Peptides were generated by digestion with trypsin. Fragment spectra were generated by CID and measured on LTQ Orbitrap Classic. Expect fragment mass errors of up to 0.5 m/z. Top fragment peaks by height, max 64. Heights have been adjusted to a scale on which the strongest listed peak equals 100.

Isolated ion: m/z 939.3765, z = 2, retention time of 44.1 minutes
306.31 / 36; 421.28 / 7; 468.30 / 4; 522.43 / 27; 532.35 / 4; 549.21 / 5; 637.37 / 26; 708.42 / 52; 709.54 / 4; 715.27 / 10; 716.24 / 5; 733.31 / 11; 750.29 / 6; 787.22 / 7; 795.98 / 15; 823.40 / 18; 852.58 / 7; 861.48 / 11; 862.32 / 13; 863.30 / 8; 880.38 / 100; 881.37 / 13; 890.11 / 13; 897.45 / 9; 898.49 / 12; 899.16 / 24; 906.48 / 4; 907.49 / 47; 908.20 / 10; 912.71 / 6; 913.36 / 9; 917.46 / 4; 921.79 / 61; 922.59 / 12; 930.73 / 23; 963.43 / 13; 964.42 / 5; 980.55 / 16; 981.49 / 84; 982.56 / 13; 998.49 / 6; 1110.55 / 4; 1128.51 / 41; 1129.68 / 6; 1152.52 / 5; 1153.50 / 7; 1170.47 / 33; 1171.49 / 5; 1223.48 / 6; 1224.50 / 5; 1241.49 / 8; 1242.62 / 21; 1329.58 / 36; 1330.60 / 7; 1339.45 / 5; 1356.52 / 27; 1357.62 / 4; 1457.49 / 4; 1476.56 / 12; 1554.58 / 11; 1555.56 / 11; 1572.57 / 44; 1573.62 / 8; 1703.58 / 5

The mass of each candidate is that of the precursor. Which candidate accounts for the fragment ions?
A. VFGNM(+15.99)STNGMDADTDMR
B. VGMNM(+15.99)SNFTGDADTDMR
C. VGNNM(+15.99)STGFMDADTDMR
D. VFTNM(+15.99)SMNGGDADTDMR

Which one? B, VGMNM(+15.99)SNFTGDADTDMR. The b and y ion matches total 13 for A, 25 for B, 15 for C and 15 for D.

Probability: 95%
Fragment ions: y8 = 880.38, y9 = 981.49, y6 = 708.42, b15 = 1572.57, y10 = 1128.51, y12 = 1329.58, y2 = 306.31, b11 = 1170.47, y4 = 522.43, b13 = 1356.52, y5 = 637.37, prec-H2O(2+) = 930.73, y11 = 1242.62, y7 = 823.40, b9-H2O = 980.55, y14(2+) = 795.98, y9-H2O = 963.43, y8 13C = 881.37, y8-H2O = 862.32, y16(2+) = 890.11, y9 13C = 982.56, y13 = 1476.56, b15-H2O 13C = 1555.56, b15-H2O = 1554.58, y15(2+) = 861.48, b7-NH3 = 733.31, b8 = 897.45, b12 = 1241.49, y12 13C = 1330.60, b11-NH3 = 1153.50, y3 = 421.28, b9 = 998.49, b12-H2O = 1223.48, y10 13C = 1129.68, b7 = 750.29, b5 = 549.21, b11-H2O = 1152.52, b13-NH3 = 1339.45, b11 13C = 1171.49, y10-H2O = 1110.55, y6 13C = 709.54, b5-NH3 = 532.35, b13 13C = 1357.62, b14 = 1457.49